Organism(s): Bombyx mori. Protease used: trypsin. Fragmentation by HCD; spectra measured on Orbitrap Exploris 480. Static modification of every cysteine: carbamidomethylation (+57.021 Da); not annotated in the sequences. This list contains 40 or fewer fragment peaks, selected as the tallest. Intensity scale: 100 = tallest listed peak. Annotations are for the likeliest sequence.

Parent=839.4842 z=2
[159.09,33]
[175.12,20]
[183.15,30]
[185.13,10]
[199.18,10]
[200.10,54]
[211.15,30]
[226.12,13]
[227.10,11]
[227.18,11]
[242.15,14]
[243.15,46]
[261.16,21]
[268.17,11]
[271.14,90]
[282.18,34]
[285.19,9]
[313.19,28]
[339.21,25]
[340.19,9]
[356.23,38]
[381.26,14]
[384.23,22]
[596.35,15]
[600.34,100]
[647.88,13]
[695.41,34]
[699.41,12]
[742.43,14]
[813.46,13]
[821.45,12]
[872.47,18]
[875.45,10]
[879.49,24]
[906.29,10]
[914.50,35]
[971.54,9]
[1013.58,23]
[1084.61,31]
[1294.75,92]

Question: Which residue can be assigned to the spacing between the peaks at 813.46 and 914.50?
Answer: With a residue mass of 101.05, threonine (T) matches the gap of 101.04.

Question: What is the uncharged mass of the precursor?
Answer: Applying (m/z − 1.00728) × 2 yields 1676.954 Da.

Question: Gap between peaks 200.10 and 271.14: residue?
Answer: Spacing 71.04 -> alanine (A), residue mass 71.04.

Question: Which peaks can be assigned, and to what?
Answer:
600.34 → y5
1294.75 → y12
271.14 → b4
200.10 → b3
243.15 → y2-H2O
356.23 → y3-H2O
914.50 → y8
282.18 → int(ALP)
695.41 → y13-H2O++
1084.61 → y10
211.15 → int(LP)
183.15 → int(LP-CO)
313.19 → int(AGAL)
339.21 → int(GALP)
1013.58 → y9
384.23 → b5
261.16 → y2
596.35 → int(PLAVTN)
242.15 → int(GAL)
813.46 → y7
647.88 → y12++
699.41 → y6
227.10 → int(PE)
185.13 → int(AL)
340.19 → int(PEI)

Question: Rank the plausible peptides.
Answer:
#1 AAGALPLAVTNVPEINK	0.99